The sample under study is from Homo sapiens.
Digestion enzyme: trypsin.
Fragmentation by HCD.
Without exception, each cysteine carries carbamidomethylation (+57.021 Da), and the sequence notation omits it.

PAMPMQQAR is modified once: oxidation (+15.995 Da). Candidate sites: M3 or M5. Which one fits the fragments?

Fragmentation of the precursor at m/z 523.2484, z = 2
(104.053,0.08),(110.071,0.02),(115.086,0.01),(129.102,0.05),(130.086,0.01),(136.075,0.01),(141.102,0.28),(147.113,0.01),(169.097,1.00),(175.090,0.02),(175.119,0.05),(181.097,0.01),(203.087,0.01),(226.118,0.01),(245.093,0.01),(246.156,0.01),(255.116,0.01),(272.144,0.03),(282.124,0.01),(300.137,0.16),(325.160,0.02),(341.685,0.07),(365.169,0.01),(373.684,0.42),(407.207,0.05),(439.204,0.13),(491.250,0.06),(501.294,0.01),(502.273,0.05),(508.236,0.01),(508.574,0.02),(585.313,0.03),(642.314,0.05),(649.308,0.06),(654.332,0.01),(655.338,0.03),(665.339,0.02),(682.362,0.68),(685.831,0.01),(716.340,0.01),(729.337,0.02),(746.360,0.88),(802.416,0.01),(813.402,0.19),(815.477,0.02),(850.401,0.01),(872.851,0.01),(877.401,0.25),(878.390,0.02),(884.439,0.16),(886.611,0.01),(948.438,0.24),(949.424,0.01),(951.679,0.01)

site: M5 | peptide: PAMPM[+15.9949]QQAR. The evidence from b3 at 300.137, y6++ at 373.684 and y6 at 746.360 fits M5 and not M3.

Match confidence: near certain
Peak annotations:
* 175.119 = y1
* 246.156 = y2
* 502.273 = y4
* 649.308 = y5
* 325.160 = y5++
* 746.360 = y6
* 373.684 = y6++
* 877.401 = y7
* 439.204 = y7++
* 948.438 = y8
* 169.097 = b2
* 300.137 = b3
* 585.313 = y5-CH4SO
* 682.362 = y6-CH4SO
* 729.337 = y6-NH3
* 341.685 = y6-CH4SO++
* 365.169 = y6-NH3++
* 813.402 = y7-CH4SO
* 407.207 = y7-CH4SO++
* 884.439 = y8-CH4SO
* 282.124 = b3-H2O
* 141.102 = a2
* 272.144 = a3
* 491.250 = p-CH4SO++
* 245.093 = internal-PM[+15.9949]
* 104.053 = immonium M